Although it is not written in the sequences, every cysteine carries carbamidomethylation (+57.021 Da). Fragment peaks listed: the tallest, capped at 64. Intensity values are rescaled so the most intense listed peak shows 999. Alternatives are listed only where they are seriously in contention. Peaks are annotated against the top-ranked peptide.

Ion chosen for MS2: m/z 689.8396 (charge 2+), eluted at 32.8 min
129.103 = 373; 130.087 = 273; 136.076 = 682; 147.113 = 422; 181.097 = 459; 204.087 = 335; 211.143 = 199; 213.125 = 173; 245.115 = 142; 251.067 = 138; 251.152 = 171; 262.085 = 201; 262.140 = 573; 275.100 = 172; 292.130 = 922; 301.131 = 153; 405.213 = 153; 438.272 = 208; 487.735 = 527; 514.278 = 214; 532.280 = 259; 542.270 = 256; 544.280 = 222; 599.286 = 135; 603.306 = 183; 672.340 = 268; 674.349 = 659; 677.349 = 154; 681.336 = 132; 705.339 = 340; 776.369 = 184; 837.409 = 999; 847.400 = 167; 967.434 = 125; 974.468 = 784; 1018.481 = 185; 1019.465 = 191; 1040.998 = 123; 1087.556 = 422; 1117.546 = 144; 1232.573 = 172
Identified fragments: y1 (147.113), y2 (262.140), y5 (532.280), y6 (603.306), y7 (674.349), y8 (837.409), y9 (974.468), y9^2 (487.735), y10 (1087.556), y10^2 (544.280), b2 (292.130), b3 (405.213), b4 (542.270), b5 (705.339), b6 (776.369), b7 (847.400), b9 (1018.481), b10 (1117.546), b11 (1232.573), y1-18 (129.103), y1-17 (130.087), y2-17 (245.115), b2-17 (275.100), a4 (514.278), p-17^2 (681.336), int. LH (251.152), int. HY (301.131), immonium Y (136.076)
Putative peptide: YQLHYAAGNVDK
Match confidence: high, 99%
Modifications: none; Monoisotopic mass: 1377.6677 Da; Precursor mass error: -2.2 ppm; Bonds covered: 9 of 11; Taxon: Aspergillus oryzae; Neutral mass: 1377.665 Da; Order taken from the database: Y1-Q2, G8-N9

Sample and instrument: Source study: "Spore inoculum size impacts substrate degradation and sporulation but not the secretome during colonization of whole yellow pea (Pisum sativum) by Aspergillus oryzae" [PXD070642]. Species listed for the study: Lathyrus oleraceus and Aspergillus oryzae RIB40. The study asks how spore inoculum size affects solid-state fermentation of whole yellow pea by Aspergillus oryzae, grown for 7 days. Aqueous extracts of colonized peas from different inoculum sizes were compared by secretome proteomics, alongside enzyme assays, colonization, biomass loss and sporulation. Sample details: material: aqueous extract of colonized pea; time: 7 days; medium: whole yellow pea (solid-state fermentation). Proteolytic enzyme: trypsin. The experiment used Orbitrap Exploris 480 as its mass spectrometer.